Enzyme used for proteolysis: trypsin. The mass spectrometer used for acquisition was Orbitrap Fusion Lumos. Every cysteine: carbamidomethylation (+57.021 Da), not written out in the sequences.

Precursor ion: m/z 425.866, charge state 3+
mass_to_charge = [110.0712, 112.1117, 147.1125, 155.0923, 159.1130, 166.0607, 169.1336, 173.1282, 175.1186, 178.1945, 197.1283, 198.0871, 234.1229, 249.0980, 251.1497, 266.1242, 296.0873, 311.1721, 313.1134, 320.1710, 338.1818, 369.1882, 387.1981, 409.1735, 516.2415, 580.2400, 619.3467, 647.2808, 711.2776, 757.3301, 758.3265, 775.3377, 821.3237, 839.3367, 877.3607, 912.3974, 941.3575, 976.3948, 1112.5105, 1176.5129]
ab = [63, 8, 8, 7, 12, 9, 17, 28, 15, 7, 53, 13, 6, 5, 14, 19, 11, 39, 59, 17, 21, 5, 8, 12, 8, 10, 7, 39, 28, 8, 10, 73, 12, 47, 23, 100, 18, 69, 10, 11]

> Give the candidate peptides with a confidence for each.
VSIHQMEM[Oxidation]ER (very strong)

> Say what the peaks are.
175.1186  y1
580.2400  y4
711.2776  y5
839.3367  y6
976.3948  y7
1176.5129  y9
387.1981  y3-CH4SO
516.2415  y4-CH4SO
647.2808  y5-CH4SO
775.3377  y6-CH4SO
821.3237  y6-H2O
912.3974  y7-CH4SO
1112.5105  y9-CH4SO
159.1130  a2
320.1710  int SIH-H2O
338.1818  int SIH
110.0712  imm. H

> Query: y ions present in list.
y1, y4, y5, y6, y7 and y9.

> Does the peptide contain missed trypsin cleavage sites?
There are none.